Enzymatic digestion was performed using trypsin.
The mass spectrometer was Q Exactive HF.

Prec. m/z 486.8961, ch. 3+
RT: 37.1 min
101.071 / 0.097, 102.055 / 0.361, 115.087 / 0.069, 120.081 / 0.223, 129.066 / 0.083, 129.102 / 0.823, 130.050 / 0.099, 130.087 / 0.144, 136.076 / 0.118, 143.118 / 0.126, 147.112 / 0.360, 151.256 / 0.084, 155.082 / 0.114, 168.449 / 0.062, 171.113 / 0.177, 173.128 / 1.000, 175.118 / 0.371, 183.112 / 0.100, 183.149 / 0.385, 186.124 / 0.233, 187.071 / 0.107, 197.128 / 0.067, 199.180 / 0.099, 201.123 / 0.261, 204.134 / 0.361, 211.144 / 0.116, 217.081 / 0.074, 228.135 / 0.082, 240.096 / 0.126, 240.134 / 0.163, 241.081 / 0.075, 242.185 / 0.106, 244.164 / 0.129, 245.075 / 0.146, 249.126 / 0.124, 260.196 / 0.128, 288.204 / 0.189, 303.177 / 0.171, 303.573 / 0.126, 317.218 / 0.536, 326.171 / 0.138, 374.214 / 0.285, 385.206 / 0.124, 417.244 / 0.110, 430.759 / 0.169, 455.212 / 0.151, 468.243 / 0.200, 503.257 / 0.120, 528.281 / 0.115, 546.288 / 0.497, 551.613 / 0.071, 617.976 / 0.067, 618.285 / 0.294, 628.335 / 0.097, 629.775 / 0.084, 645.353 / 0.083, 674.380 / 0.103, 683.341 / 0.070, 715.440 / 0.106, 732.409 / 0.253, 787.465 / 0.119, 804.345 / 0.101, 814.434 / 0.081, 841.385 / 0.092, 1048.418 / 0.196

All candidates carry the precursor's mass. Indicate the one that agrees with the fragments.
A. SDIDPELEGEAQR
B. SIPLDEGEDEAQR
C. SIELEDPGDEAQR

The peptide is SIPLDEGEDEAQR (B).

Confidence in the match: 0.99
Assignments: a2 = 173.128, y1 = 175.118, imm(E) = 102.055, y5 = 618.285, y3 = 374.214, b2 = 201.123, y9 = 1048.418, y2 = 303.177, int(PLDE) = 455.212, int(PLD) = 326.171, y4 = 503.257, y7 = 804.345, b2-H2O = 183.112, imm(Q) = 101.071, b8 = 841.385, y11(2+) = 629.775